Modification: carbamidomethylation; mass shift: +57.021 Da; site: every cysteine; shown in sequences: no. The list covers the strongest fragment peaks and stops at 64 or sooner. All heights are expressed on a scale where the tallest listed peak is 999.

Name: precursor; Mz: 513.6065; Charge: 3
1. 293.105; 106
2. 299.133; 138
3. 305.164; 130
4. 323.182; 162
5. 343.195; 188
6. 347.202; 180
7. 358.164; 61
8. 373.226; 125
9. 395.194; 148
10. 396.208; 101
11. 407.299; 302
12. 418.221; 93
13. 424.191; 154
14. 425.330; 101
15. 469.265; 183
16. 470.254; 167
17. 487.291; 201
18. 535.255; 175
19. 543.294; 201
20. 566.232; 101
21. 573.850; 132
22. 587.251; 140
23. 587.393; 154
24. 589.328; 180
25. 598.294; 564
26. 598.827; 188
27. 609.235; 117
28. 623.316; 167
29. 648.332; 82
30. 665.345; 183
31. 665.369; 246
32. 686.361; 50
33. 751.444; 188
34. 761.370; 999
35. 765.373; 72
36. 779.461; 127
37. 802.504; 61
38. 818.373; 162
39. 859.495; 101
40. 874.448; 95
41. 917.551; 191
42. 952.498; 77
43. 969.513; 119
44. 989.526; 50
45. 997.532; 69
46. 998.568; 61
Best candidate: YYKPLIYEFFR
Est. probability: 0.90
Error: +0.5 ppm | Matched intensity: 41% | Bonds covered: 4 of 10 | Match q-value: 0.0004 | Species: Caulobacter vibrioides | Neutral mass: 1537.798 Da | Stretches of unproven order: Y1-L5, F9-R11
Fragment matches:
- 305.164: y2-NH3
- 424.191: internal-EFF
- 469.265: y3
- 487.291: internal-PLIY
- 535.255: b4-NH3
- 587.251: internal-YEFF
- 598.294: y4
- 648.332: b5-NH3
- 665.369: b5
- 761.370: y5
- 874.448: y6
- 969.513: y7-H2O

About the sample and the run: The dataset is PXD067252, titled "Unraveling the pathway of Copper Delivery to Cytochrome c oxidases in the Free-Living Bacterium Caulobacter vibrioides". The specimen is from Caulobacter vibrioides NA1000. Sample conditions: strain: NA1000; material: whole cells. Proteins were digested with trypsin. Analysis was carried out on timsTOF Pro.